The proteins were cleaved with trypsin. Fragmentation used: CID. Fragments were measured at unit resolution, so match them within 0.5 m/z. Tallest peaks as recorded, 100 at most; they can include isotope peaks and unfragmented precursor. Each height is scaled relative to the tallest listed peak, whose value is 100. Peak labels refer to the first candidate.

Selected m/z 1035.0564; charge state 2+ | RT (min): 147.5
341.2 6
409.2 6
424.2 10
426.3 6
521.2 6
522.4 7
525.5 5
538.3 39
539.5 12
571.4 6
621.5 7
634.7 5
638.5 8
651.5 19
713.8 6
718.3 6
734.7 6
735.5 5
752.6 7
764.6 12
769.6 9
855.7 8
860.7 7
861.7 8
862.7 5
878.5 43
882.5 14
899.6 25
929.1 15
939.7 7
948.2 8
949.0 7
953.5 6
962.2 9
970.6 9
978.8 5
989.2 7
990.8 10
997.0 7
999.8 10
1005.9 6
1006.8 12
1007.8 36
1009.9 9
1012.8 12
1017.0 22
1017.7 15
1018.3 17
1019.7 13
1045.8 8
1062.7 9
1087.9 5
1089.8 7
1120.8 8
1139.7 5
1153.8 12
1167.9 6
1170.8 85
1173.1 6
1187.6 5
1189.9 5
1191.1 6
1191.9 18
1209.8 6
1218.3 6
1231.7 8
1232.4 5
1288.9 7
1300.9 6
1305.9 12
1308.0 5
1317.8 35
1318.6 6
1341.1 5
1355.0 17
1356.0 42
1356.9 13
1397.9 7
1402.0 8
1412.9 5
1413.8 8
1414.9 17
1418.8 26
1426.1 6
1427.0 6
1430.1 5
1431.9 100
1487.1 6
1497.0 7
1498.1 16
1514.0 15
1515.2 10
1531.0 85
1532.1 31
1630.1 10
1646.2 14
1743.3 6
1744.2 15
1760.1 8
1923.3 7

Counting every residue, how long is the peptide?
Residues: 17.

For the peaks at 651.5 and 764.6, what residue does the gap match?
It works out to 113.1, which fits leucine or isoleucine (L/I) (residue mass 113.1).

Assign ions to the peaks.
1431.9 (y11); 1531.0 (y12); 1170.8 (y9); 878.5 (y7); 538.3 (y4); 1007.8 (y8); 1317.8 (y10); 1418.8 (b12); 899.6 (b8); 651.5 (y5); 1191.9 (b10); 1414.9 (y11-NH3); 929.1 (y15^2); 1514.0 (b13-H2O or y12-NH3); 1744.2 (y14); 882.5 (b8-NH3); 1646.2 (b14); 1305.9 (b11); 1153.8 (y9-NH3); 764.6 (y6); 990.8 (y8-NH3); 424.2 (y3); 1630.1 (y13); 1062.7 (b9); 1045.8 (b9-NH3); 1402.0 (b12-NH3); 1413.8 (y11-H2O); 1760.1 (b15); 861.7 (y7-NH3); 638.5 (b6); 1288.9 (b11-NH3); 752.6 (b7); 621.5 (b6-NH3); 522.4 (b5-NH3); 1923.3 (b16); 860.7 (y7-H2O); 734.7 (b7-H2O); 1300.9 (y10-NH3); 862.7 (y7-NH3 isotope)

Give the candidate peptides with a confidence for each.
  VLINVVNFYENLLNNYK	0.99

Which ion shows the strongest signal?
The peak at m/z 1431.9 is assigned to y11, which represents the last 11 residues (NFYENLLNNYK), charge 1+.